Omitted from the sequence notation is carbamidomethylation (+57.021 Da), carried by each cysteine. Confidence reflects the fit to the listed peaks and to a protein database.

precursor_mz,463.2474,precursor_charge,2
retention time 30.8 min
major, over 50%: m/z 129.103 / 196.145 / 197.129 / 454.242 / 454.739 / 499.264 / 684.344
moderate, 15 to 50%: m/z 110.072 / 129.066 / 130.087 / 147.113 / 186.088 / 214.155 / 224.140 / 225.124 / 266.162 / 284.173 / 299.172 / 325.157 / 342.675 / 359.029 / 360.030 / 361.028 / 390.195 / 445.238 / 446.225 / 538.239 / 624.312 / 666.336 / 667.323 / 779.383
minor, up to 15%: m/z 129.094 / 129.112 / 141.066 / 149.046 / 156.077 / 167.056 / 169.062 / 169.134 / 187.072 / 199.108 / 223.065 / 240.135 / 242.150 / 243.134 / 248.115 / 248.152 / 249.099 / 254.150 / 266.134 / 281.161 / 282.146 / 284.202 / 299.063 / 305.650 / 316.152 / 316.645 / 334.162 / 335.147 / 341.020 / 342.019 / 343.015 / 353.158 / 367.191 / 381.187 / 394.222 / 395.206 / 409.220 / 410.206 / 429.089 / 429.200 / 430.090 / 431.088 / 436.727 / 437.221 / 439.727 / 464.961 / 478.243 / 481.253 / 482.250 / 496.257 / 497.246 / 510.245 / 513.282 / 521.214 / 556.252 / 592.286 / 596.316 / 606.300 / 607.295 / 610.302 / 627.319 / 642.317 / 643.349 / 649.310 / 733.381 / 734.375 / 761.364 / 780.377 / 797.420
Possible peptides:
1) QLGQSQHK (99%)
Modifications: none; Monoisotopic mass: 924.4777 Da; Precursor error: +2.7 ppm; Backbone bonds with an ion: 5 of 7; Protein: Polyphosphoinositide phosphatase (FIG4, Q92562); Position in protein: 823-830; Species: Homo sapiens; Precursor neutral mass: 924.480 Da; Order not fixed by the main ion series: Q1-L2, S5-Q6
Identified fragments: 110.072 imm(H), 129.103 y1-H2O, 130.087 y1-NH3, 147.113 y1, 186.088 internal GQ, 214.155 a2, 224.140 b2-H2O, 225.124 b2-NH3, 242.150 b2, 266.162 y2-H2O, 281.161 b3-H2O, 282.146 b3-NH3, 284.173 y2, 299.172 b3, 305.650 y5-NH3²⁺, 334.162 y6-NH3²⁺, 335.147 internal SQH-H2O, 342.675 y6²⁺, 353.158 internal SQH, 381.187 b7-H2O²⁺, 390.195 b7²⁺, 394.222 y3-H2O, 395.206 y3-NH3, 409.220 b4-H2O, 410.206 b4-NH3, 454.242 precursor-H2O²⁺, 454.739 precursor-NH3²⁺, 481.253 y4-H2O, 496.257 b5-H2O, 499.264 y4, 610.302 y5-NH3, 624.312 b6-H2O, 627.319 y5, 642.317 b6, 666.336 y6-H2O, 667.323 y6-NH3, 684.344 y6, 761.364 b7-H2O, 779.383 b7

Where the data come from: Organism(s): Homo sapiens. Fragmentation type: HCD.